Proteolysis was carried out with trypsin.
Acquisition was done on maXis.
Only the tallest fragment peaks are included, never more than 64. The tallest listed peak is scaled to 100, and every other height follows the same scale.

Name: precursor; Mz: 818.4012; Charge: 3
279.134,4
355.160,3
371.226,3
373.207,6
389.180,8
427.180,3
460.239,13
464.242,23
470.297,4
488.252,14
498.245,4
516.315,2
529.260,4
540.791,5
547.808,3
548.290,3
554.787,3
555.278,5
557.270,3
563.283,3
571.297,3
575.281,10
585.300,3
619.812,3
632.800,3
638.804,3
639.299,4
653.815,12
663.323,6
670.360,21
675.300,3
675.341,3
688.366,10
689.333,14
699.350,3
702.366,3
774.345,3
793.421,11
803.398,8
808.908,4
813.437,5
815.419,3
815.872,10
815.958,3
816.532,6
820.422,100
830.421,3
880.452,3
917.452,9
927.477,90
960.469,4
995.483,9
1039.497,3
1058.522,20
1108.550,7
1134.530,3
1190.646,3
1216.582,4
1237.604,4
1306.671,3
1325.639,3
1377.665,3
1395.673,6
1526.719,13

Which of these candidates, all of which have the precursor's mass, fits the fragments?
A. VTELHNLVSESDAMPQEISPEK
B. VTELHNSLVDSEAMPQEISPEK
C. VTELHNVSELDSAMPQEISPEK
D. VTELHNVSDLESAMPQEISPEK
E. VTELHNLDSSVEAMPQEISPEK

Option D: VTELHNVSDLESAMPQEISPEK.

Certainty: confident, 99%
Interpreted peaks:
  355.160 internal-PQE
  373.207 y3
  460.239 y4
  464.242 y8^2
  498.245 b9^2
  554.787 b10^2
  555.278 internal-PQEIS
  653.815 b12-H2O^2
  689.333 b13-H2O^2
  702.366 y6
  793.421 b7
  830.421 y7
  880.452 b8
  927.477 y8
  995.483 b9
  1058.522 y9
  1108.550 b10
  1216.582 y11
  1237.604 b11
  1377.665 b13-H2O
  1395.673 b13
  1526.719 b14